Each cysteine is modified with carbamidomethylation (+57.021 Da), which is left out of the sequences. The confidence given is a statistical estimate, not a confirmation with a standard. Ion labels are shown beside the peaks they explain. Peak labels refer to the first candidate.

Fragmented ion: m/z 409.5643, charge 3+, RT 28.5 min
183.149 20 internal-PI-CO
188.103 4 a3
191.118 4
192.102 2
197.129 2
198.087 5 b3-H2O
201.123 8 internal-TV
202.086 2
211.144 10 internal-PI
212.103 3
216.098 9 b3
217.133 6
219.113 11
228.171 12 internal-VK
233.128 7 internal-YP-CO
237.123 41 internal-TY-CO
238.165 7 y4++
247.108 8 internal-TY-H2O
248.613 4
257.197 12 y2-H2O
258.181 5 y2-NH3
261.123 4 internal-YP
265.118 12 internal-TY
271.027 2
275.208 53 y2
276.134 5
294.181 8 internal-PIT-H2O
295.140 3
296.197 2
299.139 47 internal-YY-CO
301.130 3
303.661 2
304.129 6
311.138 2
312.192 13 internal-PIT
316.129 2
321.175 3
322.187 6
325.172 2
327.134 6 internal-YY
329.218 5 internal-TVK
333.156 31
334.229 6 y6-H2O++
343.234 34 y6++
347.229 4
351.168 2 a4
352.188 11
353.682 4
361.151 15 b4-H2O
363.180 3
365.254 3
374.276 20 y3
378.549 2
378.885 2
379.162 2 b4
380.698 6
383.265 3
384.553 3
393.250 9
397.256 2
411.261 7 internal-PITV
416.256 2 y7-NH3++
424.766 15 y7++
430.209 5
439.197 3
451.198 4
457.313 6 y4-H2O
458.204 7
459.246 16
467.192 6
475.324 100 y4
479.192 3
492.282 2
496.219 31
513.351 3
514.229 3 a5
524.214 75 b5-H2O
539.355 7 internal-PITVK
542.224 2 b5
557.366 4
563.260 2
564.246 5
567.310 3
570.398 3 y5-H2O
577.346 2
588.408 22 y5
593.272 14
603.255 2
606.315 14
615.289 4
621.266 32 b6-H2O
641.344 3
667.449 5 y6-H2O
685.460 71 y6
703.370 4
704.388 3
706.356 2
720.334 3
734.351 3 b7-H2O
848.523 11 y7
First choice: GGTYYPITVKK (99%)
Modified residues: none
Molecular formula: C58H91N13O16
Theoretical neutral mass: 1225.6707 Da
Mass error: +0.3 ppm
Organism: Chaetomium thermophilum
Observed mass: 1225.671 Da

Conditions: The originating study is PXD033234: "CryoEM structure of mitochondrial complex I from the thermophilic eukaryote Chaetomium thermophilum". The sample was taken from Thermochaetoides thermophila. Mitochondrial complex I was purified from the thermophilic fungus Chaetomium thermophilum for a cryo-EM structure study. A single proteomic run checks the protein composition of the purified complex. Sample details: material: purified mitochondrial complex I. The peptides come from proteins digested with trypsin. Tandem mass spectra were obtained on Orbitrap Fusion Lumos by means of HCD fragmentation.